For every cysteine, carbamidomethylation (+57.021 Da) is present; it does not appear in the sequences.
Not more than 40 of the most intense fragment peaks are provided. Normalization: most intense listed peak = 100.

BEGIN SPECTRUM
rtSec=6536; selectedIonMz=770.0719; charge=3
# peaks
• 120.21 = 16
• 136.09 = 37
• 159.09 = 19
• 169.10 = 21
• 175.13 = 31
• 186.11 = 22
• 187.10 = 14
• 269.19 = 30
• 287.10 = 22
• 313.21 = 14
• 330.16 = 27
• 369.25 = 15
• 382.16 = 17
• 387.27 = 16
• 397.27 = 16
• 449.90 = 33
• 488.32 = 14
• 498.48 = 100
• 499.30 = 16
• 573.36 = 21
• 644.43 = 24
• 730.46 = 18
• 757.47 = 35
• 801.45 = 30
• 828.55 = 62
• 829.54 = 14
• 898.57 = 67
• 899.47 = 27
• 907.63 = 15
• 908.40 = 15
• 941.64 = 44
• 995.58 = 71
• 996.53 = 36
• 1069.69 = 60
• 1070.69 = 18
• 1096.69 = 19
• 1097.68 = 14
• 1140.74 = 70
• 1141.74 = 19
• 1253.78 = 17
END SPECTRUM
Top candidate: LSFFPLWSYATPPAIELAER (0.99)
Molecular formula: C112H162N24O29 | Theoretical neutral mass: 2307.1940 Da | Error: -0.0 ppm | Share of listed intensity explained: 51% | Cleavages seen: 8 of 19
Ions assigned:
  175.13 y1
  488.32 y4
  730.46 y6
  801.45 y7
  898.57 y8
  449.90 y8^2
  995.58 y9
  498.48 y9^2
  1096.69 y10
  907.63 y16^2
  287.10 y2-17
  330.16 b3-18
  120.21 imm F
  136.09 imm Y
  159.09 imm W
  899.47 y8 isotope
  996.53 y9 isotope
  1097.68 y10 isotope

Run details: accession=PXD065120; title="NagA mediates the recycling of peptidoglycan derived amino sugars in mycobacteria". Sample origin: Mycolicibacterium smegmatis. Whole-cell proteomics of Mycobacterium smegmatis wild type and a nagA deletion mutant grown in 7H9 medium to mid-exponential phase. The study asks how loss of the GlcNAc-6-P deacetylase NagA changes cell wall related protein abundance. Sample details: material: whole cells; medium: Middlebrook 7H9; time: mid-exponential phase (OD600 0.8); genotype: wild type. Protein digestion was performed with trypsin. The measurements were made on Orbitrap Fusion. The fragment scans are low resolution (about ±0.5 m/z).